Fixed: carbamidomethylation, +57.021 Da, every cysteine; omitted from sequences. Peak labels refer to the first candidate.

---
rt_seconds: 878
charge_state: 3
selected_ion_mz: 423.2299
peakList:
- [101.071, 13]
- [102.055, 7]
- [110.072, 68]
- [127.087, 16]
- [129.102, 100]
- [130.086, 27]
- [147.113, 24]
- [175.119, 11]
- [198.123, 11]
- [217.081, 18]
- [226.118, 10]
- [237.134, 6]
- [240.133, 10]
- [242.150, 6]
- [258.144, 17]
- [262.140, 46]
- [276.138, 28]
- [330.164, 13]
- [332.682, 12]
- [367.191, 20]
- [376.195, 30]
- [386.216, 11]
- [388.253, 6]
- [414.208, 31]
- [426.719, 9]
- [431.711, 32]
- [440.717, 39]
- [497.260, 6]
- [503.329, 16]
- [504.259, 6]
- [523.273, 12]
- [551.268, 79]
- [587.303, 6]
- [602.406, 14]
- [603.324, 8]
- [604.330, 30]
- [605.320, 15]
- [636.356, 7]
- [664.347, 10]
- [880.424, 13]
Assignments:
- Imm-Q, 101.071
- Imm-E, 102.055
- Imm-H, 110.072
- y1-H2O, 129.102
- y1-NH3, 130.086
- y1, 147.113
- int SE, 217.081
- int LQ, 242.150
- y2-NH3, 258.144
- b4++, 276.138
- int ISE, 330.164
- b5++, 332.682
- b6-H2O++, 367.191
- b6++, 376.195
- a3, 386.216
- y3, 388.253
- b3, 414.208
- b7-H2O++, 431.711
- b7++, 440.717
- b8++, 497.260
- a4, 523.273
- b4, 551.268
- y5-NH3, 587.303
- y5, 604.330
- a5, 636.356
- b5, 664.347
- b7, 880.424
Sequence: RQEHISELQK - 0.99
Modifications: none
Molecular formula: C53H90N18O18
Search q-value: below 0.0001
Taxon: Dreissena polymorpha
Neutral mass: 1266.668 Da

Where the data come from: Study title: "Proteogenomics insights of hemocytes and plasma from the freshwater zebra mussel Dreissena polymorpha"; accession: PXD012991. The sample under study is from Dreissena polymorpha. Proteogenomic study of zebra mussel hemolymph combining RNA-seq-derived protein databases with shotgun proteomics to discover immune proteins in hemocytes and plasma. Four hemolymph-derived protein samples were analysed. The protease used was trypsin. Spectrometer: Q Exactive.